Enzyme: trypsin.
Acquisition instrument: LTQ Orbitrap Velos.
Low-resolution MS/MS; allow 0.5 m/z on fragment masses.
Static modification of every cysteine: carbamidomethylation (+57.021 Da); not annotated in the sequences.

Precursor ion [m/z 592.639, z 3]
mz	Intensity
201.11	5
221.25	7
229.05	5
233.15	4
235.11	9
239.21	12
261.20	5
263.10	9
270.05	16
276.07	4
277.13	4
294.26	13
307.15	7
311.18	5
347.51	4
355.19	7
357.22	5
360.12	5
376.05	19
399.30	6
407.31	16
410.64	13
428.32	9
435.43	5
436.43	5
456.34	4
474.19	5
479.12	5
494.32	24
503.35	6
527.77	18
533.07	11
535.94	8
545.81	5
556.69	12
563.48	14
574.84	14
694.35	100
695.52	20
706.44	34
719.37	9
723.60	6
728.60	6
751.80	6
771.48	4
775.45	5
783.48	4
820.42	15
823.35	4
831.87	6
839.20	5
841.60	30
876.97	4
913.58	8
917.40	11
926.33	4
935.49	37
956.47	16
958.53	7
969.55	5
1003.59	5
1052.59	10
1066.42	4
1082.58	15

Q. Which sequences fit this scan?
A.
* THPEQLNDFLSSIFK (confident, 99%)

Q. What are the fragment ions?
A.
294.26  y2
407.31  y3
494.32  y4
694.35  y6
841.60  y7
956.47  y8
535.94  y9++
239.21  b2
233.15  b4++
706.44  b6
820.42  b7
410.64  b7++
935.49  b8
1082.58  b9
1052.59  y9-H2O
221.25  b2-H2O
695.52  y6 M+1

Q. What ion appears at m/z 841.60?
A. The peak at m/z 841.60 belongs to y7, i.e. the last 7 residues (FLSSIFK), charge 1+.